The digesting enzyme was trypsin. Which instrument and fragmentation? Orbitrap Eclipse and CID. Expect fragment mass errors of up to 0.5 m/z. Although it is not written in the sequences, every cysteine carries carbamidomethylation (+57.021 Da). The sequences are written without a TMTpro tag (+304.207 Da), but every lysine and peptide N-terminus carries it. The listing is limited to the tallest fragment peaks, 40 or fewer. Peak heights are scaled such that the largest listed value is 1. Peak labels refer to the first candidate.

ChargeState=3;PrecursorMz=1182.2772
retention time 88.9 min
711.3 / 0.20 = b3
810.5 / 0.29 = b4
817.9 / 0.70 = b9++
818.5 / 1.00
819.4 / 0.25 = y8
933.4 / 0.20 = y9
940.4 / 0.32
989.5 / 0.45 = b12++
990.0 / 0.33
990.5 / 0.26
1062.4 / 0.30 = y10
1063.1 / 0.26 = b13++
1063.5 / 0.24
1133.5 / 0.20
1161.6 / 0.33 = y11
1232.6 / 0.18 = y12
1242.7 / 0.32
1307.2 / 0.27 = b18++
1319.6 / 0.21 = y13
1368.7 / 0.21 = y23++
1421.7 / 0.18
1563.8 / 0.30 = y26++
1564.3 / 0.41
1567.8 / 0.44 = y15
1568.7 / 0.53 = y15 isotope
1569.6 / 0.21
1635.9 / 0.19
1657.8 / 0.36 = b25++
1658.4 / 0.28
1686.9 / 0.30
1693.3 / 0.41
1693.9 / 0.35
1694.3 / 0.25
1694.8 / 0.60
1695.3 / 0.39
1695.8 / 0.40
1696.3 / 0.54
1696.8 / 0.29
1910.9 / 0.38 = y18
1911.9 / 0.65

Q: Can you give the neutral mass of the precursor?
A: A neutral mass of 3543.810 Da follows from (m/z − 1.00728) × 3.

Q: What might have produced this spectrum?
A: DYQVGSTFKPFVFTSAVENGSVTQDGR
Confidence in the match: 0.99
Alternatives: none in contention